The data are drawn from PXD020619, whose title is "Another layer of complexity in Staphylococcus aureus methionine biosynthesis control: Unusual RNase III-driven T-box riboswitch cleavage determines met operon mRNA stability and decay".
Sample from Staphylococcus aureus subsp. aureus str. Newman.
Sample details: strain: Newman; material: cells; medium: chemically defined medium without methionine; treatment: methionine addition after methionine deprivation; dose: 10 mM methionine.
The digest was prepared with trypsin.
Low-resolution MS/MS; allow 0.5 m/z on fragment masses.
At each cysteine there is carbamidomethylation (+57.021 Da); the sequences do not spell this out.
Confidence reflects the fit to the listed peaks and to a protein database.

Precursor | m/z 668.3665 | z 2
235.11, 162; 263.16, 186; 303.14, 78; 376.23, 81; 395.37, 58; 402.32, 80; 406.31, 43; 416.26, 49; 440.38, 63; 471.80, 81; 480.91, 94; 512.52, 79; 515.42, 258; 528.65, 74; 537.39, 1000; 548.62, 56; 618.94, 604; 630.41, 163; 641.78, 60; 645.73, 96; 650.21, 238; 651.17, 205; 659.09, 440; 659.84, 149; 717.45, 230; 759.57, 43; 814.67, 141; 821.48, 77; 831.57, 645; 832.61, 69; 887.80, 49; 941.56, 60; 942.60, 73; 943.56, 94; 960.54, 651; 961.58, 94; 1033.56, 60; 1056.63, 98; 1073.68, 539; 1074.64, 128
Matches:
1. VYLENSDLVKR (prob. 99%)
Modified residues: none
Monoisotopic mass: 1334.7194 Da
Explained intensity: 81%
Organism: Staphylococcus aureus
Measured neutral mass: 1334.718 Da
Fragment matches: a2 (235.11); b2 (263.16); y2 (303.14); b3 (376.23); y3 (402.32); y7++ (416.26); y8-H2O++ (471.80); y8++ (480.91); y4 (515.42); y9++ (537.39); y10++ (618.94); y5 (630.41); parent-H2O++ (659.09); y6 (717.45); b7 (821.48); y7 (831.57); y7 isotope (832.61); y8-H2O (942.60); y8-NH3 (943.56); y8 (960.54); y8 isotope (961.58); b9 (1033.56); y9-NH3 (1056.63); y9 (1073.68); y9 isotope (1074.64)